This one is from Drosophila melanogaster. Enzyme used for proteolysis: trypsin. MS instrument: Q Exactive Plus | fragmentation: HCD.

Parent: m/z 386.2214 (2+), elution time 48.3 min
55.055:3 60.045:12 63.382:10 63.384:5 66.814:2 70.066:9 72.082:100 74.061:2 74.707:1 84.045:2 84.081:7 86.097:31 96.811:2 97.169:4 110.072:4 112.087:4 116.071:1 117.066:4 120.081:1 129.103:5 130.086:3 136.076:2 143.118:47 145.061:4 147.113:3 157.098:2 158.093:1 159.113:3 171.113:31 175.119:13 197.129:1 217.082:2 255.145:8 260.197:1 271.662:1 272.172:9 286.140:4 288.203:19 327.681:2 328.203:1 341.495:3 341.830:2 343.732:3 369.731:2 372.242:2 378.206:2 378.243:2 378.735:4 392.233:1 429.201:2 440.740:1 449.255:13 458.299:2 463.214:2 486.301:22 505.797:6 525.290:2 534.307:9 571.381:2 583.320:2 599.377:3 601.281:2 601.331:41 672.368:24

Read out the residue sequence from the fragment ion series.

The neutral mass of the precursor (m/z 386.2214, 2+) is 770.428 Da.

y ions read from the C-terminal end; the starting point is water plus a proton (19.018):
y1 175.119: +156.101 = R
y2 272.172: +97.053 = P
y4 486.301: +214.129 = a gap that fits L/I + T (order open)
y5 601.331: +115.030 = D
y6 672.368: +71.037 = A
From the last y ion to the whole peptide (MH+): 99.07 = V

b ions: N-terminus first, starting mass one proton (1.007):
b2 171.113: +170.106 = a gap that fits A + V, or G + L/I (order open)
b3 286.140: +115.027 = D

Together the steps give VAD[214.129 Da]PR, with each open stretch written as its mass.

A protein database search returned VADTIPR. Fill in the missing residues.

TI accounts for the 214.129 gap (calc. 214.132).
Peptide mass: 770.429 Da (calculated).

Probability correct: 90%
What each peak is: V immonium at 72.082 | a2 at 143.118 | y5 at 601.331 | L/I immonium at 86.097 | b2 at 171.113 | y6 at 672.368 | y4 at 486.301 | y1 at 175.119 | y2 at 272.172 | P immonium at 70.066 | y2-NH3 at 255.145 | b3 at 286.140 | R-NH3 immonium at 112.087 | y6-H2O 2+ at 327.681 | y5-H2O at 583.320 | T immonium at 74.061 | int(DT) at 217.082 | y1-NH3 at 158.093